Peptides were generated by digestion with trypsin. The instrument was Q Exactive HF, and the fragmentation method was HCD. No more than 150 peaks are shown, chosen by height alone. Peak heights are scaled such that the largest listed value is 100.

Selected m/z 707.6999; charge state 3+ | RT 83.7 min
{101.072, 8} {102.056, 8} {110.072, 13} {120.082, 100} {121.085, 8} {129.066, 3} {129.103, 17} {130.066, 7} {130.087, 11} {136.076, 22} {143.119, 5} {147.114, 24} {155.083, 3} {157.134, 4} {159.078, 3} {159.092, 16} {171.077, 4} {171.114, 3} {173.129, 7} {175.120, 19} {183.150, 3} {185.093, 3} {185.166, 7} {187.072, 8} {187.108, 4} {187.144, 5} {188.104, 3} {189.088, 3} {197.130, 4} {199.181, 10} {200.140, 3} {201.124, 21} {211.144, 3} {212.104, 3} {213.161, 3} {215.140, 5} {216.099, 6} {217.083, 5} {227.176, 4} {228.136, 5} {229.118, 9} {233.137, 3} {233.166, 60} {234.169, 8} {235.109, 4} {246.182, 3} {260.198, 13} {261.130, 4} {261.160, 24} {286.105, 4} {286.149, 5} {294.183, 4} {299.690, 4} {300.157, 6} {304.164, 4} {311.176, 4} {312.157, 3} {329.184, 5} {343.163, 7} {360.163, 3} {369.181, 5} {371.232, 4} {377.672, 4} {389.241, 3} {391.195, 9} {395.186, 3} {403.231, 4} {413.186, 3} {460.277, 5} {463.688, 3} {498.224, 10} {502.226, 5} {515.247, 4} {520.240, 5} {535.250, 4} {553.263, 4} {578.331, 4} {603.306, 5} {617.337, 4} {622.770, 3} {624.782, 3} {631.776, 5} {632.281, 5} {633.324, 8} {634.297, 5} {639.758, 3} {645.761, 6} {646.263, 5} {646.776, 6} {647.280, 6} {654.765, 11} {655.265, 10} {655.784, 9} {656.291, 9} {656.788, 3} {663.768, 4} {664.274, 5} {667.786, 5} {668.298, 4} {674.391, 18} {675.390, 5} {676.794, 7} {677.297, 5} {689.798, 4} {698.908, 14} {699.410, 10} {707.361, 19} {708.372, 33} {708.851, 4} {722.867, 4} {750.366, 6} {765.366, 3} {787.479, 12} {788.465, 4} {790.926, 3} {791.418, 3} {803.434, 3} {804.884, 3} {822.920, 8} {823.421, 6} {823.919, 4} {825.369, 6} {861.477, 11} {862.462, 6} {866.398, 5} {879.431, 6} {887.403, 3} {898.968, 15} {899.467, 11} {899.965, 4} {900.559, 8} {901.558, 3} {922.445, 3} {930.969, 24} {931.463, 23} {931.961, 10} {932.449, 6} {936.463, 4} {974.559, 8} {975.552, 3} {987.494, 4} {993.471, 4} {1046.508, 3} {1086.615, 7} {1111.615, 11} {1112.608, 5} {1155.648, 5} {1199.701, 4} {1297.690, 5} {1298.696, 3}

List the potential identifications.
  FLSESLM(+15.99)WHISSQVAELK | 0.99

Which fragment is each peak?
147.11 y1
260.20 y2
389.24 y3
460.28 y4
861.48 y8
974.56 y9
1111.62 y10
1297.69 y11
722.87 y12^2
822.92 y14^2
930.97 y16^2
987.49 y17^2
261.16 b2
129.10 y1-H2O
130.09 y1-NH3
371.23 y3-H2O
790.93 y14-CH4SO^2
898.97 y16-CH4SO^2
922.45 b16-H2O^2
233.17 a2
300.16 int(VAE)
101.07 Q immonium
102.06 E immonium
110.07 H immonium
120.08 F immonium
159.09 W immonium
121.09 F immonium M+1
234.17 a2 M+1
823.42 y14^2 M+1
823.92 y14^2 M+2
899.47 y16-CH4SO^2 M+1
899.97 y16-CH4SO^2 M+2
931.46 y16^2 M+1
931.96 y16^2 M+2
1298.70 y11 M+1
Likely also present: QSLGELIGTLNAAK (2+, m/z 707.90): b2 216.10, b3 329.18, y4 403.23, b5 515.25, y9 900.56, y11 1086.62, y12 1199.70